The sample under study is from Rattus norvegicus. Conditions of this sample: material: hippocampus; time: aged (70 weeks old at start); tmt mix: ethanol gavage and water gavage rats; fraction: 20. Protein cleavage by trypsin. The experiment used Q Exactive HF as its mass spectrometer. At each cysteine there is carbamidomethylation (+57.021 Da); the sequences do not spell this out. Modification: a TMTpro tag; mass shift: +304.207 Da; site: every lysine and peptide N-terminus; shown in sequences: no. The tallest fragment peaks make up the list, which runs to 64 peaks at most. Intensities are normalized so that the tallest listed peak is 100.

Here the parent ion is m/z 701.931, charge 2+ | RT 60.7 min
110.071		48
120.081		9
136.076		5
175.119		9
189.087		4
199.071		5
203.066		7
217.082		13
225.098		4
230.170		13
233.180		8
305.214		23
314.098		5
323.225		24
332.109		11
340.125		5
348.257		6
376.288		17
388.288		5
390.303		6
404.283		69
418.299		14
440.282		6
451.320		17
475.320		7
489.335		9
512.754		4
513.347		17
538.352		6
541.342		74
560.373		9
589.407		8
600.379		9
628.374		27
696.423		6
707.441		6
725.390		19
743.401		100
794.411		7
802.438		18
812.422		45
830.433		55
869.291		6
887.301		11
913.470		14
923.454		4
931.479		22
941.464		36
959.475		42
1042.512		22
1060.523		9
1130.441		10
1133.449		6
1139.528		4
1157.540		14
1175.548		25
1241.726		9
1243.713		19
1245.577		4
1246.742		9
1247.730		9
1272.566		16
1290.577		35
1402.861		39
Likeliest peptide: LAAFSASK (confidence 70%); or anything else (confidence 30%)
Precursor neutral mass: 1401.847 Da
Interpreted peaks:
110.071		48 [unassigned]
120.081		9 [immonium F]
136.076		5 [unassigned]
175.119		9 [unassigned]
189.087		4 [unassigned]
199.071		5 [unassigned]
203.066		7 [unassigned]
217.082		13 [unassigned]
225.098		4 [unassigned]
230.170		13 [unassigned]
233.180		8 [unassigned]
305.214		23 [intact tag]
314.098		5 [unassigned]
323.225		24 [unassigned]
332.109		11 [unassigned]
340.125		5 [unassigned]
348.257		6 [unassigned]
376.288		17 [unassigned]
388.288		5 [unassigned]
390.303		6 [a1]
404.283		69 [unassigned]
418.299		14 [b1]
440.282		6 [unassigned]
451.320		17 [y1]
475.320		7 [unassigned]
489.335		9 [b2]
512.754		4 [unassigned]
513.347		17 [unassigned]
538.352		6 [y2]
541.342		74 [unassigned]
560.373		9 [b3]
589.407		8 [unassigned]
600.379		9 [unassigned]
628.374		27 [unassigned]
696.423		6 [y4]
707.441		6 [b4]
725.390		19 [unassigned]
743.401		100 [unassigned]
794.411		7 [unassigned]
802.438		18 [unassigned]
812.422		45 [unassigned]
830.433		55 [unassigned]
869.291		6 [unassigned]
887.301		11 [unassigned]
913.470		14 [unassigned]
923.454		4 [unassigned]
931.479		22 [unassigned]
941.464		36 [unassigned]
959.475		42 [unassigned]
1042.512		22 [unassigned]
1060.523		9 [unassigned]
1130.441		10 [unassigned]
1133.449		6 [unassigned]
1139.528		4 [unassigned]
1157.540		14 [unassigned]
1175.548		25 [unassigned]
1241.726		9 [unassigned]
1243.713		19 [unassigned]
1245.577		4 [unassigned]
1246.742		9 [unassigned]
1247.730		9 [unassigned]
1272.566		16 [unassigned]
1290.577		35 [unassigned]
1402.861		39 [precursor]